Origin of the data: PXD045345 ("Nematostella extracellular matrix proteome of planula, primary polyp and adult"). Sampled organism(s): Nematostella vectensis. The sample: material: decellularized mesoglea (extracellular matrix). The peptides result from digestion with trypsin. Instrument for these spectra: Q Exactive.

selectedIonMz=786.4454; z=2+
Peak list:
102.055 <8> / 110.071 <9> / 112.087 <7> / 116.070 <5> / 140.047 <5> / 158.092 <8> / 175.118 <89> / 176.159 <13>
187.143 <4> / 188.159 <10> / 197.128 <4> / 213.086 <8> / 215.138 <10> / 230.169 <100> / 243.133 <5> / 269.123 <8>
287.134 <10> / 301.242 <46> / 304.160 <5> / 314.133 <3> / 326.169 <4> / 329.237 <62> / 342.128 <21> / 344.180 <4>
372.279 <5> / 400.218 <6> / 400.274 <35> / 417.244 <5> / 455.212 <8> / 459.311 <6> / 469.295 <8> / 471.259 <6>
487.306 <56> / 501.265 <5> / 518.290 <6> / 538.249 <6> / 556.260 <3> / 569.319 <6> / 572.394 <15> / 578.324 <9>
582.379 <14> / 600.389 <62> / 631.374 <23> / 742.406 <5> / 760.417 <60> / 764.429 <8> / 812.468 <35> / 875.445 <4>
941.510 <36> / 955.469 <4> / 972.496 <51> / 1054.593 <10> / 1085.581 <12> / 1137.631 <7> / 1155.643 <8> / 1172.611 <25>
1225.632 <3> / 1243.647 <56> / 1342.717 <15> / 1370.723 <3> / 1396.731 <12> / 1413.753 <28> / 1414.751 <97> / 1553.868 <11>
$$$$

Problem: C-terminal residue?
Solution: Arginine [R].

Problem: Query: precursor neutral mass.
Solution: The neutral mass is 1570.876 Da, from (m/z − 1.00728) × 2.

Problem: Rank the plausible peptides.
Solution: (tmt)-VASLPDEITLER
Posterior probability: 0.99
Not ruled out: none close

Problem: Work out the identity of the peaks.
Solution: E immonium (102.055) | R-NH3 immonium (112.087) | y1-NH3 (158.092) | y1 (175.118) | int IT-CO (187.143) | int IT-H2O (197.128) | int PD (213.086) | int IT (215.138) | cleaved tag (230.169) | int EI (243.133) | y2-NH3 (287.134) | a1 (301.242) | y2 (304.160) | int LPD (326.169) | b1 (329.237) | int PDE (342.128) | int EIT (344.180) | a2 (372.279) | y3-NH3 (400.218) | b2 (400.274) | y3 (417.244) | int LPDE (455.212) | a3 (459.311) | b3-H2O (469.295) | b3 (487.306) | y4-NH3 (501.265) | y4 (518.290) | int PDEIT (556.260) | a4 (572.394) | b4-H2O (582.379) | b4 (600.389) | y5 (631.374) | y6-H2O (742.406) | y6 (760.417) | b6 (812.468) | y7 (875.445) | b7 (941.510) | y8-NH3 (955.469) | y8 (972.496) | b8 (1054.593) | y9 (1085.581) | b9-H2O (1137.631) | b9 (1155.643) | y10 (1172.611) | y11-H2O (1225.632) | y11 (1243.647)

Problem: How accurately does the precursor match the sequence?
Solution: Calculated m/z 786.4457 implies an error of -0.4 ppm.

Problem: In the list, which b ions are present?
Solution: b1, b2, b3, b4, b6, b7, b8 and b9.

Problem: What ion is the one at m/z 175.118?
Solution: What appears at m/z 175.118 is y1, namely the last residue (R), charge 1+.

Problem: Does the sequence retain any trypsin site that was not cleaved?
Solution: No site was missed.